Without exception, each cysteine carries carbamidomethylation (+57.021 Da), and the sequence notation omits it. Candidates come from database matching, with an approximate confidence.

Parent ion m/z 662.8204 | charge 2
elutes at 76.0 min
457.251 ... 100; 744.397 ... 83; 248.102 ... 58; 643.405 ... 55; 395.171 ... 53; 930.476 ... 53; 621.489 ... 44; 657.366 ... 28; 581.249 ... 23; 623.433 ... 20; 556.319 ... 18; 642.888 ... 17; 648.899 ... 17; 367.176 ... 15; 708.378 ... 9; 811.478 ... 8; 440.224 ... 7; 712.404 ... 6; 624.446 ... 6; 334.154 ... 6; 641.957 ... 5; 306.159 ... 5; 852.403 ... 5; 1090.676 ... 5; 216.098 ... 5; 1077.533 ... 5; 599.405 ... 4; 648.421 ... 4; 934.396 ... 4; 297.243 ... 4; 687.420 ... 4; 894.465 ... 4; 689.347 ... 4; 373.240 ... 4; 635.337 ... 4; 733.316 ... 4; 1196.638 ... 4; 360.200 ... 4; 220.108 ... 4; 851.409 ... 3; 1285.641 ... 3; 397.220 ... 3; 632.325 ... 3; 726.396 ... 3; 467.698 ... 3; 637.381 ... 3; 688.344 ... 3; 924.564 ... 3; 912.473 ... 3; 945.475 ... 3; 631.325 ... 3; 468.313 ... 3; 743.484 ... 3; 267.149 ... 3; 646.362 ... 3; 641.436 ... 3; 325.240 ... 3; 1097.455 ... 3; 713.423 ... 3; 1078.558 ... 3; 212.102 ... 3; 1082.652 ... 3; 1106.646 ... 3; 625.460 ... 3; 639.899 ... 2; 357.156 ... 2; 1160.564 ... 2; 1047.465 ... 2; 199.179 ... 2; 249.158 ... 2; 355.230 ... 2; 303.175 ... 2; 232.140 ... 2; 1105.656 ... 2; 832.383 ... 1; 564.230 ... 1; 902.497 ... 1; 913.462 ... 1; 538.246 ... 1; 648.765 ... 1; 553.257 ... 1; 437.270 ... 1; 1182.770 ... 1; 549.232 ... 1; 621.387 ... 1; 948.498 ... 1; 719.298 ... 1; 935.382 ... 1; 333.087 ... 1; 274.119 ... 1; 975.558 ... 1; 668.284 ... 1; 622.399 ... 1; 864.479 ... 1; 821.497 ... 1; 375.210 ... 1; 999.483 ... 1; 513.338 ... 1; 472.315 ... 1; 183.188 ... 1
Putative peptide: [Carbamyl]-GFFWSTVPGAGR (fairly high)
Mass error: -7.4 ppm
Share of listed intensity explained: 56%
Protein: Protein HID1 (HID1, Q8IV36)
Species: Homo sapiens
Precursor neutral mass: 1323.626 Da
Fragment assignments:
a2	220.108
y2	232.140
b2	248.102
int. WS	274.119
y3	303.175
int. FW-CO	306.159
int. FW	334.154
y4	360.200
a3	367.176
b3	395.171
y5-NH3	440.224
y5	457.251
a4	553.257
y6	556.319
b4	581.249
y7	657.366
b5	668.284
y8	744.397
y9-H2O	912.473
y9	930.476

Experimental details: Material from Homo sapiens was analysed. Experimental condition: strain: BT-474; material: cultured breast cancer cells; extract: full proteome, hydrophilic strong anion exchange fractionation; fraction: 3. Protease used: trypsin. Which fragmentation method? HCD.